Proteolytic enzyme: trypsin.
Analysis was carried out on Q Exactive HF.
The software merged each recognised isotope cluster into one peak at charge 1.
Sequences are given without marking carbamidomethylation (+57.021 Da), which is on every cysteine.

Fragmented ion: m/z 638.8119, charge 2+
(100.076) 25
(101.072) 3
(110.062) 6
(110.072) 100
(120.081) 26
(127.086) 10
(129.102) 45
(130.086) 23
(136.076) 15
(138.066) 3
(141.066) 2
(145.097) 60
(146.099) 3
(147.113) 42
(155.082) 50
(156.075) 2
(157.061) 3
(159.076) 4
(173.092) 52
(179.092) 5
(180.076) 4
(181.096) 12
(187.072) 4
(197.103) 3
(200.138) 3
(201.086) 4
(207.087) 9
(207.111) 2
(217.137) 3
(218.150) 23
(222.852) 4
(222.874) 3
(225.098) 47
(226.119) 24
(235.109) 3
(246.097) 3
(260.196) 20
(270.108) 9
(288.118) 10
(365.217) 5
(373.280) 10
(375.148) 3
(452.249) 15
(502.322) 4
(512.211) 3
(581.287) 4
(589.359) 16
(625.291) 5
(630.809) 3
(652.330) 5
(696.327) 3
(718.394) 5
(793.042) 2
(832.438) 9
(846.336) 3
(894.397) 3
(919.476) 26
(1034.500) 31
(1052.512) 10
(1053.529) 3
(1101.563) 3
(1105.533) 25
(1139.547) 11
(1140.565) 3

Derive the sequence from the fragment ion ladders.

The precursor sits at m/z 638.8119 with charge 2+, so the neutral mass is 1275.609 Da.

We read the y series from the C-terminus, starting from water plus a proton (19.018):
y1 147.113: +128.095 = K
y2 218.150: +71.037 = A
y3 365.217: +147.067 = F
y4 452.249: +87.032 = S
y5 581.287: +129.038 = E
y6 652.330: +71.043 = A
y(n) 1052.512: +400.182 = a gap (residues unknown)
y(n) 1139.547: +87.035 = S
Final y -> MH+: 137.07 = H

b series from the N-terminal end, starting value H+ (1.007):
b2 225.098: +224.091 = a gap that fits H + S (order open)
b(n) 512.211: +287.113 = a gap that fits T + W (order open)
b(n) 625.291: +113.080 = L/I
b(n) 696.327: +71.036 = A

These singly charged ions give only part of the sequence: HS(287.113 Da)LAESFAK. Read L as L or I.

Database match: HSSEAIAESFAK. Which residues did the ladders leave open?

- SEA: calculated 287.112, observed 287.113
Peptide mass: 1275.610 Da (calculated).

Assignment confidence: almost certain
Interpreted peaks: 110.072 [imm. H], 120.081 [imm. F], 129.102 [y1-H2O], 130.086 [y1-NH3], 147.113 [y1], 173.092 [internal EA-CO], 197.103 [a2], 200.138 [y2-H2O], 201.086 [internal EA], 207.087 [b2-H2O], 207.111 [internal SF-CO], 218.150 [y2], 225.098 [b2], 235.109 [internal SF], 270.108 [internal SEA-H2O], 288.118 [internal SEA], 365.217 [y3], 375.148 [internal SSEA], 452.249 [y4], 512.211 [b5], 581.287 [y5], 625.291 [b6], 652.330 [y6], 696.327 [b7], 894.397 [b9-H2O], 1034.500 [y10-H2O], 1052.512 [y10], 1139.547 [y11]